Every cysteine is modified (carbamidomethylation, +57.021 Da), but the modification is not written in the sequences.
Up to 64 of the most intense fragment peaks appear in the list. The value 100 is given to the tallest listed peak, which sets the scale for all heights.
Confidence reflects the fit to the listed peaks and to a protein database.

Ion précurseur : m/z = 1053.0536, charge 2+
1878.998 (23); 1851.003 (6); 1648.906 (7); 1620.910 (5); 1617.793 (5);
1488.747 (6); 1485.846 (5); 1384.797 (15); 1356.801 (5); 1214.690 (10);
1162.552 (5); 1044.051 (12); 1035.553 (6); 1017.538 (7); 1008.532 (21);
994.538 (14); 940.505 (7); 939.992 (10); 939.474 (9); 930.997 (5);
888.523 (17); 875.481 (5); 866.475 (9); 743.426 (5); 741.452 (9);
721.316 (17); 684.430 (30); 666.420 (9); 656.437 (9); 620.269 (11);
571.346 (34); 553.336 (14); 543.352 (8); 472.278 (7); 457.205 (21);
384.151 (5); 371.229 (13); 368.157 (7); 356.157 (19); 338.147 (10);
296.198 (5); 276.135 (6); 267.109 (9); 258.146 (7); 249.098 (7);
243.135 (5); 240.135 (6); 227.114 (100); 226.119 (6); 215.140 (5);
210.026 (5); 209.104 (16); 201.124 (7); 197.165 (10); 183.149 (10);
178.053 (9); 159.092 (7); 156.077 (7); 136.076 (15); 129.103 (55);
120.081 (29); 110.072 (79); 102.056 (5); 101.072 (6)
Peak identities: imm(E) 102.056 | imm(H) 110.072 | imm(F) 120.081 | imm(Y) 136.076 | int(VT) 201.124 | y2-H2O 209.104 | int(LE-CO) 215.140 | y2 227.114 | int(LE) 243.135 | int(EH-H2O) 249.098 | int(EH) 267.109 | y3-H2O 338.147 | y3 356.157 | int(TEH) 368.157 | y4 457.205 | y5 620.269 | y6 721.316 | b13^2+ 743.426 | b15-H2O^2+ 866.475 | b15^2+ 875.481 | b16-H2O^2+ 930.997 | y16^2+ 939.474 | b17^2+ 1008.532 | precursor-H2O^2+ 1044.051 | y10 1162.552 | b10 1214.690 | a12 1356.801 | b12 1384.797 | b13 1485.846 | y13 1488.747 | y14 1617.793 | a14 1620.910 | b14 1648.906 | a16 1851.003 | b16 1878.998
Best hit: KVFLENVIRDAVTYTEHA
Confidence in the match: very strong, 99%
Alternative assignments: none
Calculated monoisotopic mass: 2104.0953 Da; Mass error: -1.3 ppm; Intensity explained: 61%; Bonds covered: 11 of 17; Neutral mass: 2104.093 Da; Stretches of unproven order: K1-V2, F3-L4, N6-I8, R9-D10, A11-V12

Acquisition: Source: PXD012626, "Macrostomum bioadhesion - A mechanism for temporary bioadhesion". Sample species: Macrostomum lignano. The sample: strain: DV1; material: tail tissue; extract: deglycosylated. Digested with Lys-N. Data were collected with HCD fragmentation on Q Exactive.